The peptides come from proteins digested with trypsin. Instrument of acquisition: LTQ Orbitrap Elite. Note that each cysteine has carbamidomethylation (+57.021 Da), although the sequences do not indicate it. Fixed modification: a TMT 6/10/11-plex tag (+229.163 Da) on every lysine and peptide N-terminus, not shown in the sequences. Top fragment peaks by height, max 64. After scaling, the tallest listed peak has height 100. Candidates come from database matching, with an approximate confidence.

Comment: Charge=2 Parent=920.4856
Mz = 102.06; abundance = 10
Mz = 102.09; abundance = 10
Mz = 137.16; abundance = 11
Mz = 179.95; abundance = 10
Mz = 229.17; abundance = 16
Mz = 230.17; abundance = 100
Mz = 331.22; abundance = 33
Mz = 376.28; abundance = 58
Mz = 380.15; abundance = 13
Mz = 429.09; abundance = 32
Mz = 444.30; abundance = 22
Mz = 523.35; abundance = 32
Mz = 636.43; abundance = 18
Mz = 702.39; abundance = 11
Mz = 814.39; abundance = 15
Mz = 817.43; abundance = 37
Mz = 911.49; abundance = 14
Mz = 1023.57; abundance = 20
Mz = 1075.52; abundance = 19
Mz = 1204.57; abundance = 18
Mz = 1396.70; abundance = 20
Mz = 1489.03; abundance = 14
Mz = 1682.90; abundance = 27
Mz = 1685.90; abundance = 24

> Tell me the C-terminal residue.
K, that is, lysine.

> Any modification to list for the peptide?
Negative.

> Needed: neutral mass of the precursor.
1838.957 Da, obtained as 2 × (m/z − 1.00728).

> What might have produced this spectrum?
TLEEDEEELFK
Certainty: 99%

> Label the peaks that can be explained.
376.28  y1 +K
523.35  y2 +F
636.43  y3 +L
1023.57  y6 +EEE
331.22  b1 +T
444.30  b2 +L
702.39  b4 +EE
817.43  b5 +D
1075.52  b7 +EE
1204.57  b8 +E
911.49  precursor-18^2+
102.06  immonium E
230.17  intact tag

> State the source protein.
RAN binding protein 1 (Ranbp1, D4A2G9), residues 56 to 66; number of other genes with the same peptide: 1.

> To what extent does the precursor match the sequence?
Against the calculated m/z of 920.4850, the error is +0.6 ppm.

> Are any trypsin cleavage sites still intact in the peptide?
No.

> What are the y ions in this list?
y1, y2, y3 and y6.